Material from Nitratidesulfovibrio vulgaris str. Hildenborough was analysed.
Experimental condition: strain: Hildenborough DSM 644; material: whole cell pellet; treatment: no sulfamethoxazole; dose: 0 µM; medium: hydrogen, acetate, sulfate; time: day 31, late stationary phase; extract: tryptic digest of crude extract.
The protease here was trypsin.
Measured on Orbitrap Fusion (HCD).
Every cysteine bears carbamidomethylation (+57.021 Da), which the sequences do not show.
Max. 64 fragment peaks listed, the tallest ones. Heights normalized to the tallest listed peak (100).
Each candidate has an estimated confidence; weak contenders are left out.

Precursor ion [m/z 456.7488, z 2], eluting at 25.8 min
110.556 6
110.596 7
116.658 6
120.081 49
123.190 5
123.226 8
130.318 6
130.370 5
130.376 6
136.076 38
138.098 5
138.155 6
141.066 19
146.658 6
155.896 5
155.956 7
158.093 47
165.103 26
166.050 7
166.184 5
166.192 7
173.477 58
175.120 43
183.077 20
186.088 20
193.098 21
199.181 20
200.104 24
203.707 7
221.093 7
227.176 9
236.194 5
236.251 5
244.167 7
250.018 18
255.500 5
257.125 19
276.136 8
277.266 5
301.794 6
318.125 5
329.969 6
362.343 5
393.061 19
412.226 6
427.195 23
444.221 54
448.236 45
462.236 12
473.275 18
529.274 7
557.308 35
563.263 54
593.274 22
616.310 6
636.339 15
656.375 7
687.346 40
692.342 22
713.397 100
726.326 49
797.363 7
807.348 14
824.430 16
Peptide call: AQGVLPGDR [99%]
Mods: none | Calculated mass: 911.4825 Da | Precursor error: +0.6 ppm | Matched intensity: 38% | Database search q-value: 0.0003 | Source protein: Long-chain-fatty-acid--CoA ligase (fadD, Q72C31) | Position in protein: 64-72 | Protein's organism: Nitratidesulfovibrio vulgaris | Neutral mass: 911.483 Da | Residues whose order the peaks leave open: A1-Q2, P6-D8
Fragment matches: {"y1-17": 158.093, "y1": 175.120, "b2-17": 183.077, "b2": 200.104, "b3": 257.125, "y8-18^2+": 412.226, "y4-17": 427.195, "y4": 444.221, "p-17^2+": 448.236, "y5": 557.308, "y6": 656.375, "y7": 713.397, "y8-17": 824.430}